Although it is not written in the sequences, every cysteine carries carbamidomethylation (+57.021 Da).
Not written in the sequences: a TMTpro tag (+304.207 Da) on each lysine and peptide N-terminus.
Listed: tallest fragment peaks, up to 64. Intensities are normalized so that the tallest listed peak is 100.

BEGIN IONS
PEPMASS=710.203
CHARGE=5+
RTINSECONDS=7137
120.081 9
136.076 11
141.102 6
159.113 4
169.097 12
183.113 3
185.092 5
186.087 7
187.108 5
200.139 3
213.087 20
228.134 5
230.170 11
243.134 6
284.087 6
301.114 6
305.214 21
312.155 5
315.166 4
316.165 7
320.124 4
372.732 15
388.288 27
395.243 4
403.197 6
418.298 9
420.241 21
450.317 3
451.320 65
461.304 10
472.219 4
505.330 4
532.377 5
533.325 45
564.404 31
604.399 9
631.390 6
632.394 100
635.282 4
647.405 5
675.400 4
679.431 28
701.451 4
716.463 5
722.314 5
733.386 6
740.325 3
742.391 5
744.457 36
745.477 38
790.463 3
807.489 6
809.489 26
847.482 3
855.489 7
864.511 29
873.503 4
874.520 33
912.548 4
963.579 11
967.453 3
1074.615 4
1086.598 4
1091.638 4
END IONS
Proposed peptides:
  DLVIEPDVKPAFSSYSVQVGQDLK (prob. 0.99)
Modified residues: only the fixed ones | Molecular formula: C143[13C]21H263N31[15N]6O48 | Calculated monoisotopic mass: 3545.9803 Da | Share of listed intensity explained: 82% | Protein's organism: Homo sapiens | Residues whose order the peaks leave open: P6-D7, V8-K9, P10-V17
Explained peaks: b3 632.39; y1 451.32; b2 533.33; b4 745.48; PDVK internal 744.46; b5 874.52; y2 564.40; y5 864.51; y3 679.43; b9^2+ 809.49; intact tag 305.21; b1 420.24; PD internal 213.09; PA internal 169.10; Imm-Y 136.08; y6 963.58; Imm-F 120.08; a3 604.40; PAF internal 316.17; GQ internal 186.09; y4 807.49; GQD internal 301.11; IE internal 243.13; PAFS internal 403.20; PA-CO internal 141.10; DVK internal 647.41; SV internal 187.11; PDV internal 312.16; VQ internal 228.13; VK internal 532.38; PD-CO internal 185.09; y7 1091.64; PDVKPA internal 912.55; a2 505.33; SV-CO internal 159.11; SVQ internal 315.17; b7 1086.60; y4-H2O^2+ 395.24; y7-NH3 1074.62; VQ-CO internal 200.14; y5-NH3 847.48; y4-NH3 790.46

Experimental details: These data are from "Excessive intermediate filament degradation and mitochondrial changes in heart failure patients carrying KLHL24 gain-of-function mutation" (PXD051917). Source species: Homo sapiens. Proteins were digested with trypsin. Instrument: Orbitrap Exploris 480 (fragmentation by HCD).